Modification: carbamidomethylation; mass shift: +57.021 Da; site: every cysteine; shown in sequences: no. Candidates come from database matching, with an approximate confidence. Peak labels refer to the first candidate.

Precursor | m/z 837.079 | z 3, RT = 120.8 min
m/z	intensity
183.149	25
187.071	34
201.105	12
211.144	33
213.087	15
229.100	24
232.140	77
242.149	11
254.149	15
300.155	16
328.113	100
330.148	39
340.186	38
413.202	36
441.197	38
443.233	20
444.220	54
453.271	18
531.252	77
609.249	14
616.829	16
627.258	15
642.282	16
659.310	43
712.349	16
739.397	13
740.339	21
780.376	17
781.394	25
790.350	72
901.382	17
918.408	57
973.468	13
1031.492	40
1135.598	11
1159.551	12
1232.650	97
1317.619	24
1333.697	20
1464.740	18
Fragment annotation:
y2: 232.140
y4: 444.220
y5: 531.252
y6: 659.310
y7: 790.350
y8: 918.408
y9: 1031.492
y10: 1159.551
y12: 1317.619
y14++: 780.376
b2: 187.071
b3: 300.155
b6: 627.258
b7: 740.339
y6-NH3: 642.282
y8-NH3: 901.382
b6-H2O: 609.249
a7: 712.349
internal-PD: 213.087
internal-QL: 242.149
internal-PDD: 328.113
internal-PLE: 340.186
internal-IPDD: 441.197
internal-IPLE: 453.271
Plausible peptides:
1) EGIPDDIPLELGTQLQMQSPDGR (almost certain, 99%)
Elemental formula: C106H173N29O39S | Monoisotopic mass: 2508.2166 Da | Share of listed intensity explained: 67% | Cleavages seen: 14 of 22 | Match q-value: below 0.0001 | Protein match: Peptidyl-prolyl cis-trans isomerase (SPOA0438, Q5LKE3) | Residues: 83-105 | Taxon: Ruegeria pomeroyi | Measured neutral mass: 2508.215 Da
Likely co-fragmented peptide: IPMTPSGFAALEAELK, 2+, precursor 837.94. Ions: b2 211.144, b4 443.233, y11 1135.598, y12 1232.650, y13 1333.697, y14 1464.740

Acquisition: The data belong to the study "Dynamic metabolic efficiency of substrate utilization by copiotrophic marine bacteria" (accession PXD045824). The study's record names Alteromonas macleodii and Ruegeria pomeroyi DSS-3. Two copiotrophic marine bacteria, Ruegeria pomeroyi DSS-3 and Alteromonas macleodii MIT1002, were grown in batch culture on glucose, acetate, or both at equal carbon equivalents. Growth, uptake, respiration and gene and protein expression were followed through the growth cycle to understand determinants of bacterial growth and carbon use efficiency. Proteomes of biological triplicates were measured by label-free LC-MS/MS. Sample details: strain: DSS-3; material: cells; medium: glucose + acetate. Peptides were produced with trypsin as the protease. The experiment used Orbitrap Fusion as its mass spectrometer.